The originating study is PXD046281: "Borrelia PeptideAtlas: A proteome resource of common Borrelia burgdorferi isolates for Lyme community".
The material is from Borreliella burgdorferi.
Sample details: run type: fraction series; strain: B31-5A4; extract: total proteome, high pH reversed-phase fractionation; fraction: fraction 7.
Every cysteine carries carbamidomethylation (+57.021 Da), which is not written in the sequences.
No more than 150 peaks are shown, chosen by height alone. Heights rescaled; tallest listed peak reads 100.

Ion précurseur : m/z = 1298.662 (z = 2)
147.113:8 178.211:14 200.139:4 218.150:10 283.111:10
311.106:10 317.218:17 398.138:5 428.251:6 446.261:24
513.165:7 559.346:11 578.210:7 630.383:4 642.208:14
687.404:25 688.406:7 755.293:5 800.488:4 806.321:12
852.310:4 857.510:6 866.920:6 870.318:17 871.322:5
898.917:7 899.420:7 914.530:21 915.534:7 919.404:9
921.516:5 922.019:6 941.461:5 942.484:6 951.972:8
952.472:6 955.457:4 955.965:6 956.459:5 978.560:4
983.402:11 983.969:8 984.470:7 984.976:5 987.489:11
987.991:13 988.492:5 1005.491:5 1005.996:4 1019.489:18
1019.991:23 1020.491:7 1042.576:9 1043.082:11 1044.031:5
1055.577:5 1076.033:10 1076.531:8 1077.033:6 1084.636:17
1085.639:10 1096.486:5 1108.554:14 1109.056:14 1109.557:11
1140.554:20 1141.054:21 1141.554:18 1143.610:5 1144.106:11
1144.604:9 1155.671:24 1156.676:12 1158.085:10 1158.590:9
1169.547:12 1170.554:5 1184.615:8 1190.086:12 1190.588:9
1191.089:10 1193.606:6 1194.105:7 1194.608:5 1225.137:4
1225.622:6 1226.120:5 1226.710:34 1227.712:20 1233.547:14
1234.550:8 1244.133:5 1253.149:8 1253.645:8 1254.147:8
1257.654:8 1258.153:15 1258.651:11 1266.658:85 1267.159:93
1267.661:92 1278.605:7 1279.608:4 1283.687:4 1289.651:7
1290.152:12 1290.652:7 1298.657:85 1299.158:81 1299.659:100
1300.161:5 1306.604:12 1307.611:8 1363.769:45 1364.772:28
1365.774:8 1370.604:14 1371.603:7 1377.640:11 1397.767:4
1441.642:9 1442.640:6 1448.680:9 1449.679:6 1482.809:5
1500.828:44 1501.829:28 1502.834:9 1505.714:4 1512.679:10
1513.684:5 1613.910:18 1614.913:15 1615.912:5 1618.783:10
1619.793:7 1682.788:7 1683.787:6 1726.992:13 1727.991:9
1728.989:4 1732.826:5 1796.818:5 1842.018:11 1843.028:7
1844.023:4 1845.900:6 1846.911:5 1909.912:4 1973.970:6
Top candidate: M[Oxidation]YSDEIDIIHHAAGLGGIGAIEVAK
Assignment confidence: 0.99
Modifications: oxidation on M1
Labelled peaks:
147.113,y1
218.150,y2
317.218,y3
446.261,y4
559.346,y5
630.383,y6
687.404,y7
800.488,y8
857.510,y9
914.530,y10
1084.636,y12
1155.671,y13
1226.710,y14
1363.769,y15
1500.828,y16
1613.910,y17
1726.992,y18
1842.018,y19
921.516,y19(2+)
1042.576,y21(2+)
1143.610,y23(2+)
1225.137,y24(2+)
311.106,b2
398.138,b3
513.165,b4
642.208,b5
755.293,b6
870.318,b7
983.402,b8
1096.486,b9
1233.547,b10
1370.604,b11
1441.642,b12
1512.679,b13
1682.788,b15
1796.818,b17
898.917,b17(2+)
1909.912,b18
955.457,b18(2+)
983.969,b19(2+)
1019.489,b20(2+)
1076.033,b21(2+)
1140.554,b22(2+)
1190.086,b23(2+)
200.139,y2-18
428.251,y4-18
1482.809,y16-18
578.210,b5-64
806.321,b7-64
852.310,b7-18
919.404,b8-64
1169.547,b10-64
1306.604,b11-64
1377.640,b12-64
1448.680,b13-64
1505.714,b14-64
1618.783,b15-64
1732.826,b17-64
1845.900,b18-64
1973.970,b20-64
283.111,a2
1266.658,precursor-64(2+)
1289.651,precursor-18(2+)
1298.657,precursor(2+)
688.406,y7 M+1
871.322,b7 M+1
899.420,b17(2+) M+1
915.534,y10 M+1
922.019,y19(2+) M+1
955.965,b18(2+) M+1
956.459,b18(2+) M+2
984.470,b19(2+) M+1
984.976,b19(2+) M+2
1019.991,b20(2+) M+1
1020.491,b20(2+) M+2
1043.082,y21(2+) M+1
1076.531,b21(2+) M+1
1077.033,b21(2+) M+2
1085.639,y12 M+1
1141.054,b22(2+) M+1
1141.554,b22(2+) M+2
1144.106,y23(2+) M+1
1144.604,y23(2+) M+2
1156.676,y13 M+1
1170.554,b10-64 M+1
1190.588,b23(2+) M+1
1191.089,b23(2+) M+2
1225.622,y24(2+) M+1
1226.120,y24(2+) M+2
1227.712,y14 M+1
1234.550,b10 M+1
1267.159,precursor-64(2+) M+1
1267.661,precursor-64(2+) M+2
1290.152,precursor-18(2+) M+1
1290.652,precursor-18(2+) M+2
1299.158,precursor(2+) M+1
1299.659,precursor(2+) M+2
1300.161,precursor(2+) M+3
1307.611,b11-64 M+1
1364.772,y15 M+1
1365.774,y15 M+2
1371.603,b11 M+1
1442.640,b12 M+1
1449.679,b13-64 M+1
1501.829,y16 M+1
1502.834,y16 M+2
1513.684,b13 M+1
1614.913,y17 M+1
1615.912,y17 M+2
1619.793,b15-64 M+1
1683.787,b15 M+1
1727.991,y18 M+1
1728.989,y18 M+2
1843.028,y19 M+1
1844.023,y19 M+2
1846.911,b18-64 M+1